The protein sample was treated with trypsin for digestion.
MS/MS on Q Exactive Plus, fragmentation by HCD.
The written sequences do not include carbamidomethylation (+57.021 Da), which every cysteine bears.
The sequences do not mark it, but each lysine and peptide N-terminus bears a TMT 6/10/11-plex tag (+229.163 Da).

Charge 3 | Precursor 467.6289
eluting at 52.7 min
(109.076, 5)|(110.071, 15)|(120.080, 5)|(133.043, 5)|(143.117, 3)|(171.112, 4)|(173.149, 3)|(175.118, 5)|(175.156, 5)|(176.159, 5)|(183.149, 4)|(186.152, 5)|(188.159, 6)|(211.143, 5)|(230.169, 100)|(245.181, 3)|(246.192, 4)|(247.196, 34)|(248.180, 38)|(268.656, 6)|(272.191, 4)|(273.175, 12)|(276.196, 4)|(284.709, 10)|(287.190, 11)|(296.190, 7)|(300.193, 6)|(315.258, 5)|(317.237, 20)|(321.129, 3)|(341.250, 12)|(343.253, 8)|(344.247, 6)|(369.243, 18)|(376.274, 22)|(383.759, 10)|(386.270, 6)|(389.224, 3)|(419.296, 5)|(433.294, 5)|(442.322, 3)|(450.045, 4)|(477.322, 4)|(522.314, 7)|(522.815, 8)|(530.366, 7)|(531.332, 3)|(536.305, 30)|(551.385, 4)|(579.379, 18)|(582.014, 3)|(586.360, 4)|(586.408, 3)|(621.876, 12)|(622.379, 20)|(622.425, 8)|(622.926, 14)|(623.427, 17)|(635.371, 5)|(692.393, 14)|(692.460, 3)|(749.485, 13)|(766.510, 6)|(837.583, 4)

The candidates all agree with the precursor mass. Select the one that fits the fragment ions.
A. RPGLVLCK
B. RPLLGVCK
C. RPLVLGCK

(B)
Matched b and y ions by option: 5 for A, 9 for B and 5 for C.

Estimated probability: 0.99
Matched peaks:
m/z 133.04: immonium C(cam)
m/z 230.17: intact tag
m/z 268.66: y2++
m/z 376.27: y1
m/z 383.76: b5++
m/z 386.27: b1
m/z 433.29: b6++
m/z 536.31: y2
m/z 579.38: b3-NH3
m/z 635.37: y3
m/z 692.39: y4
m/z 692.46: b4-NH3
m/z 749.49: b5-NH3
m/z 766.51: b5